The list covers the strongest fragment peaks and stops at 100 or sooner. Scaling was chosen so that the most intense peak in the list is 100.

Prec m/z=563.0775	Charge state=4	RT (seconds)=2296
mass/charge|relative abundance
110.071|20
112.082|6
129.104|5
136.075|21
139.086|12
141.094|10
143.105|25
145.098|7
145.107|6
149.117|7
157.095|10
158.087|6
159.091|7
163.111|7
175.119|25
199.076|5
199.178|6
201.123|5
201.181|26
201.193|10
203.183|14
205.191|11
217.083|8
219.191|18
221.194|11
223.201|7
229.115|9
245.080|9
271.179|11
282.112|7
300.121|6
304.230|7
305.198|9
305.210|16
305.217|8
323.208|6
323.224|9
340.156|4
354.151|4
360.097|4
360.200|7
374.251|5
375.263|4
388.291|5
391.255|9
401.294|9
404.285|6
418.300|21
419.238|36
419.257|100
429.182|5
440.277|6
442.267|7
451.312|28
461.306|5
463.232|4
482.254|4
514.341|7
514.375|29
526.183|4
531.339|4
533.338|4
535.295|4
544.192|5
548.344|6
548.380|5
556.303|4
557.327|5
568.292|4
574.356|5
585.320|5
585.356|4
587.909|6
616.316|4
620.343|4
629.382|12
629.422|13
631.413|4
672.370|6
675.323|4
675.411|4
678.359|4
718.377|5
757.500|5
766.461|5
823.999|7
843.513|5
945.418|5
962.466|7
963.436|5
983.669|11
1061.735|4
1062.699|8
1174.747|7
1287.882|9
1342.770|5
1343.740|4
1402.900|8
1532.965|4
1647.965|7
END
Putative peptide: (itraq8)-NPSDEDLLK(itraq8)DLLIR
Probability: 0.99
Modifications: an iTRAQ 8-plex tag on the N-terminus and an iTRAQ 8-plex tag on K9
Theoretical neutral mass: 2248.2888 Da
Share of listed intensity explained: 28%
Bonds covered: 9 of 13
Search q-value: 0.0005
Stretches of unproven order: P2-S3, L8-D10
Fragment assignments: 175.12 is y1+, 271.18 is y2-NH3+, 282.11 is internal PSD-H2O, 300.12 is internal PSD, 305.22 is tag ion, 391.26 is a1+, 401.29 is y3+, 419.26 is b1+, 514.38 is y4+, 544.19 is internal PSDED, 585.32 is b3-H2O+, 587.91 is y7++, 718.38 is b4+, 766.46 is y10++, 824.00 is y11++, 945.42 is b6-NH3+, 1287.88 is y8+, 1402.90 is y9+

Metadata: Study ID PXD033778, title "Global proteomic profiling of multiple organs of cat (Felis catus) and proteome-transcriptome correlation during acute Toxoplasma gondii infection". Taxonomy: Felis catus. The sample: time: 7 days post-infection. For digestion, trypsin was used. Mass spectrometer: TripleTOF 5600.